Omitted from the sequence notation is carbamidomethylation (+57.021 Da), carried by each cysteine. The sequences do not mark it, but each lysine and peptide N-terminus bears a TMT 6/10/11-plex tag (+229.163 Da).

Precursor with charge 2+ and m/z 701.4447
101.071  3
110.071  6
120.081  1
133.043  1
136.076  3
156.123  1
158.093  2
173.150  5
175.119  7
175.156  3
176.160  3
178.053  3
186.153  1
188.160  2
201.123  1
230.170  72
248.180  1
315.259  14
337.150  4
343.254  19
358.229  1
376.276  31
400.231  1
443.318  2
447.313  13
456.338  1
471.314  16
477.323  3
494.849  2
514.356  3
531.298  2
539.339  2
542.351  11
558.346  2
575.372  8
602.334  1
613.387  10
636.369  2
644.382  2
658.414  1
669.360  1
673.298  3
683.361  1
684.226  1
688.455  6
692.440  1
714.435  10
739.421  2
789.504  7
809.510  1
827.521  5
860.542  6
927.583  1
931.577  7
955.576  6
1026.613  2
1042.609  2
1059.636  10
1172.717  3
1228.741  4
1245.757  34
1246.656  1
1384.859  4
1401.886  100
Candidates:
#1 IQAATLQAK (high)
Mods: only the fixed ones
Precursor mass error: -0.6 ppm
Explained intensity: 76%
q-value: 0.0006
Protein match: Tetratricopeptide repeat protein 39A (TTC39A, Q5SRH9)
Protein's organism: Homo sapiens
Precursor neutral mass: 1400.875 Da
Labelled peaks:
101.071  3 [immonium Q]
110.071  6 [?]
120.081  1 [?]
133.043  1 [?]
136.076  3 [?]
156.123  1 [?]
158.093  2 [?]
173.150  5 [?]
175.119  7 [?]
175.156  3 [?]
176.160  3 [?]
178.053  3 [?]
186.153  1 [?]
188.160  2 [?]
201.123  1 [?]
230.170  72 [whole tag]
248.180  1 [?]
315.259  14 [a1]
337.150  4 [?]
343.254  19 [b1]
358.229  1 [?]
376.276  31 [y1]
400.231  1 [?]
443.318  2 [a2]
447.313  13 [y2]
456.338  1 [?]
471.314  16 [b2]
477.323  3 [?]
494.849  2 [?]
514.356  3 [a3]
531.298  2 [?]
539.339  2 [?]
542.351  11 [b3]
558.346  2 [y3-NH3]
575.372  8 [y3]
602.334  1 [?]
613.387  10 [b4]
636.369  2 [?]
644.382  2 [?]
658.414  1 [?]
669.360  1 [?]
673.298  3 [?]
683.361  1 [?]
684.226  1 [?]
688.455  6 [y4]
692.440  1 [precursor-H2O++]
714.435  10 [b5]
739.421  2 [?]
789.504  7 [y5]
809.510  1 [b6-H2O]
827.521  5 [b6]
860.542  6 [y6]
927.583  1 [a7]
931.577  7 [y7]
955.576  6 [b7]
1026.613  2 [b8]
1042.609  2 [y8-NH3]
1059.636  10 [y8]
1172.717  3 [?]
1228.741  4 [?]
1245.757  34 [?]
1246.656  1 [?]
1384.859  4 [?]
1401.886  100 [precursor]

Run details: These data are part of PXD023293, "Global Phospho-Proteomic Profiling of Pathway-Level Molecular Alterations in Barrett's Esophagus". The analysed material came from Homo sapiens. Conditions of this sample: material: esophageal biopsy; multiplexed: Barrett's esophagus, paired adjacent normal and non-Barrett's control biopsies. For digestion, trypsin was used. The instrument in this experiment was Q Exactive HF-X. Fragments with a clear isotope pattern were recalculated as singly charged ions.